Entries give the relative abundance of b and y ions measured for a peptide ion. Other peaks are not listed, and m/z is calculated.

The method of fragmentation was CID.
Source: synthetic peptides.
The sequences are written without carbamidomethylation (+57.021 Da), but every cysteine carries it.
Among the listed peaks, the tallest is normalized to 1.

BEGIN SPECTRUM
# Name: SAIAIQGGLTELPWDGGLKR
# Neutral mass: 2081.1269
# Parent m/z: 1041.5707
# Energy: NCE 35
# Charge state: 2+
#mz	Height	ion
303.214	0.01	y2
343.198	0.06	b4
416.298	0.01	y3
456.282	0.05	b5
473.319	0.01	y4
530.341	0.53	y5
584.340	0.02	b6
636.341	0.02	y11^2+
641.362	0.03	b7
645.368	0.06	y6
698.383	0.04	b8
721.394	0.01	y13^2+
749.904	0.02	y14^2+
811.467	0.05	b9
813.934	0.05	y15^2+
831.447	0.05	y7
870.476	0.16	y16^2+
905.994	0.19	y17^2+
912.515	0.07	b10
928.500	1.00	y8
954.515	0.03	b19^2+
962.536	0.10	y18^2+
1041.557	0.01	b11
1041.584	0.01	y9
1154.642	0.17	b12
1170.627	0.14	y10
1251.694	0.02	b13
1271.674	0.27	y11
1384.758	0.06	y12
1437.774	0.01	b14
1441.780	0.15	y13
1498.801	0.30	y14
1552.801	0.09	b15
1609.822	0.08	b16
1626.860	0.11	y15
1666.844	0.01	b17
1739.944	0.03	y16
1779.928	0.01	b18
1810.981	0.02	y17
1908.023	0.01	b19
1924.065	0.01	y18
END SPECTRUM

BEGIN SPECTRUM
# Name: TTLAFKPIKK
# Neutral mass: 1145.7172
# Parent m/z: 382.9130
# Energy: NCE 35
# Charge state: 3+
#mz	Height	ion
147.113	0.03	y1
203.103	0.21	b2
243.176	0.04	y4^2+
275.208	0.01	y2
307.223	0.01	y5^2+
331.697	0.04	b6^2+
380.224	0.01	b7^2+
387.224	0.01	b4
388.292	0.01	y3
416.276	0.27	y7^2+
436.766	0.01	b8^2+
472.818	1.00	y8^2+
485.345	0.07	y4
500.813	0.03	b9^2+
523.342	0.11	y9^2+
534.292	0.01	b5
613.440	0.01	y5
662.387	0.01	b6
760.508	0.01	y6
831.545	0.01	y7
872.524	0.01	b8
END SPECTRUM

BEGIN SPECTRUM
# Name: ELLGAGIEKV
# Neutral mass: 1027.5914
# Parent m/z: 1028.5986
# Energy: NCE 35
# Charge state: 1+
#mz	Height	ion
356.218	0.02	b3
375.224	0.11	y3
413.239	0.03	b4
484.277	0.10	b5
488.308	0.10	y4
541.298	0.54	b6
545.329	0.43	y5
616.366	0.27	y6
654.382	0.45	b7
673.388	1.00	y7
783.425	0.51	b8
786.472	0.72	y8
899.556	0.33	y9
911.520	0.43	b9
END SPECTRUM

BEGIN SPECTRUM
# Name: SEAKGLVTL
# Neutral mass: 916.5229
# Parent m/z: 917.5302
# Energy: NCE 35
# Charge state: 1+
#mz	Height	ion
288.119	0.01	b3
332.218	0.01	y3
416.214	0.04	b4
445.302	0.01	y4
473.235	0.04	b5
502.324	0.01	y5
586.320	0.28	b6
630.419	0.13	y6
685.388	1.00	b7
701.456	0.28	y7
786.436	0.44	b8
830.498	0.01	y8
END SPECTRUM

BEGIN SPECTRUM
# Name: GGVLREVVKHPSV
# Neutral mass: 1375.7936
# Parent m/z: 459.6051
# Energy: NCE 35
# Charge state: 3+
#mz	Height	ion
205.118	0.08	y2
214.119	0.05	b3
220.119	0.01	y4^2+
242.156	0.01	b5^2+
284.166	0.09	y5^2+
302.171	0.72	y3
306.677	0.01	b6^2+
327.203	0.01	b4
333.700	0.08	y6^2+
356.211	0.07	b7^2+
383.235	0.12	y7^2+
405.745	1.00	b8^2+
439.230	0.05	y4
447.756	0.09	y8^2+
469.793	0.01	b9^2+
483.304	0.03	b5
525.806	0.08	y9^2+
538.322	0.46	b10^2+
567.325	0.18	y5
582.348	0.43	y10^2+
586.849	0.08	b11^2+
612.346	0.19	b6
630.365	0.52	b12^2+
631.883	0.11	y11^2+
660.393	0.02	y12^2+
666.393	0.23	y6
711.415	0.13	b7
765.462	0.01	y7
810.483	0.04	b8
894.504	0.01	y8
938.578	0.12	b9
1075.637	0.01	b10
1163.690	0.01	y10
END SPECTRUM

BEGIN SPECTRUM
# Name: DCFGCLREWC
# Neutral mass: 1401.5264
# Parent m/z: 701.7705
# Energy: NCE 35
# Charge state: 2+
#mz	Height	ion
276.065	0.21	b2
365.128	0.27	y2
382.181	0.01	y5^2+
423.133	0.10	b3
455.189	0.01	b7^2+
462.197	0.03	y6^2+
480.155	0.07	b4
490.707	0.01	y7^2+
494.170	0.08	y3
519.710	0.01	b8^2+
564.242	0.14	y8^2+
612.750	0.25	b9^2+
640.185	0.17	b5
644.257	0.17	y9^2+
650.271	0.68	y4
753.269	0.27	b6
763.356	0.37	y5
909.371	0.42	b7
923.386	0.26	y6
980.408	0.70	y7
1038.413	0.50	b8
1127.476	0.50	y8
1224.492	1.00	b9
1287.507	0.01	y9
END SPECTRUM

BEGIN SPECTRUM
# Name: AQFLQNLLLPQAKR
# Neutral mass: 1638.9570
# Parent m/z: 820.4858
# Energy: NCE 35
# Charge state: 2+
#mz	Height	ion
303.214	0.01	y2
347.171	0.06	b3
374.251	0.03	y3
413.269	0.01	y7^2+
460.255	0.03	b4
502.310	0.01	y4
526.832	0.01	y9^2+
588.314	0.03	b5
590.862	0.03	y10^2+
599.362	1.00	y5
647.404	0.07	y11^2+
702.357	0.03	b6
712.446	0.43	y6
720.938	0.21	y12^2+
733.430	0.01	b13^2+
784.967	0.02	y13^2+
815.441	0.01	b7
825.531	0.11	y7
928.525	0.10	b8
938.615	0.13	y8
1041.609	0.15	b9
1052.657	0.22	y9
1138.662	0.01	b10
1180.716	0.15	y10
1266.720	0.01	b11
1293.800	0.05	y11
1337.758	0.01	b12
1440.869	0.04	y12
1465.853	0.02	b13
END SPECTRUM

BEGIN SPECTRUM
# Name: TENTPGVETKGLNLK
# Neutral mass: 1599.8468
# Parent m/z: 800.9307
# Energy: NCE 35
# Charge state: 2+
#mz	Height	ion
231.098	0.01	b2
260.197	0.02	y2
345.140	0.03	b3
374.240	0.04	y3
387.248	0.01	y7^2+
446.188	0.10	b4
487.324	0.01	y4
501.303	0.01	y9^2+
529.814	0.02	y10^2+
543.241	0.01	b5
544.345	0.11	y5
578.340	0.36	y11^2+
600.262	0.01	b6
614.314	0.01	b12^2+
628.864	0.12	y12^2+
671.336	0.02	b13^2+
672.440	0.06	y6
685.886	0.25	y13^2+
699.331	0.04	b7
727.878	0.04	b14^2+
750.407	0.02	y14^2+
773.488	0.17	y7
828.373	0.02	b8
902.531	0.20	y8
929.421	0.01	b9
1001.599	0.03	y9
1057.516	0.02	b10
1058.620	0.10	y10
1114.537	0.01	b11
1155.673	1.00	y11
1227.622	0.05	b12
1256.721	0.04	y12
1341.664	0.03	b13
1370.764	0.03	y13
1454.749	0.03	b14
END SPECTRUM

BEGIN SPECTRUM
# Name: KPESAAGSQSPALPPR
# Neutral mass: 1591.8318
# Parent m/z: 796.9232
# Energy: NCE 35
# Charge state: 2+
#mz	Height	ion
226.155	0.02	b2
272.172	0.07	y2
355.198	0.05	b3
369.224	1.00	y3
433.248	0.01	y8^2+
442.230	0.05	b4
482.309	0.08	y4
505.275	0.05	y10^2+
513.267	0.12	b5
553.346	0.16	y5
556.273	0.06	b12^2+
576.312	0.01	y12^2+
584.304	0.14	b6
619.828	0.03	y13^2+
641.325	0.10	b7
650.398	0.45	y6
661.341	0.02	b14^2+
684.349	0.04	y14^2+
728.357	0.12	b8
732.876	0.29	y15^2+
737.430	0.28	y7
856.416	0.10	b9
865.489	0.15	y8
943.448	0.17	b10
952.521	0.23	y9
1009.543	0.65	y10
1040.501	0.03	b11
1080.580	0.52	y11
1111.538	0.05	b12
1151.617	0.20	y12
1224.622	0.87	b13
1238.649	0.46	y13
1321.675	0.03	b14
1367.691	0.35	y14
1418.727	0.02	b15
1464.744	0.11	y15
END SPECTRUM

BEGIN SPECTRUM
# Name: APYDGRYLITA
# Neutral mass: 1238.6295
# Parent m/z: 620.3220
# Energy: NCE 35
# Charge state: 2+
#mz	Height	ion
191.103	0.14	y2
304.187	0.04	y3
330.659	0.01	b6^2+
332.160	0.09	b3
368.721	0.01	y6^2+
397.232	0.01	y7^2+
412.190	0.01	b7^2+
417.271	0.01	y4
447.187	0.30	b4
454.745	0.08	y8^2+
468.732	0.16	b8^2+
504.209	0.02	b5
525.274	0.46	b9^2+
536.277	0.22	y9^2+
575.798	0.75	b10^2+
580.334	0.02	y5
584.803	1.00	y10^2+
660.310	0.04	b6
736.435	0.03	y6
793.457	0.37	y7
823.373	0.03	b7
908.484	0.49	y8
936.457	0.22	b8
1049.542	0.61	b9
1071.547	0.33	y9
1150.589	0.01	b10
1168.600	0.01	y10
END SPECTRUM

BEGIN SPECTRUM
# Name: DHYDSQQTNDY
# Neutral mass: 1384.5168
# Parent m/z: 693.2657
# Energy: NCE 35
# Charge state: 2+
#mz	Height	ion
253.093	0.04	b2
297.108	0.23	y2
411.151	0.16	y3
416.156	0.04	b3
437.670	0.03	b7^2+
488.194	0.08	b8^2+
512.199	0.45	y4
531.183	0.18	b4
545.215	0.06	b9^2+
602.729	1.00	b10^2+
618.215	0.17	b5
635.752	0.01	y10^2+
640.257	0.43	y5
746.274	0.52	b6
768.316	0.08	y6
855.348	0.09	y7
874.333	0.97	b7
970.375	0.02	y8
975.380	0.44	b8
1089.423	0.40	b9
1133.438	0.02	y9
1204.450	0.20	b10
END SPECTRUM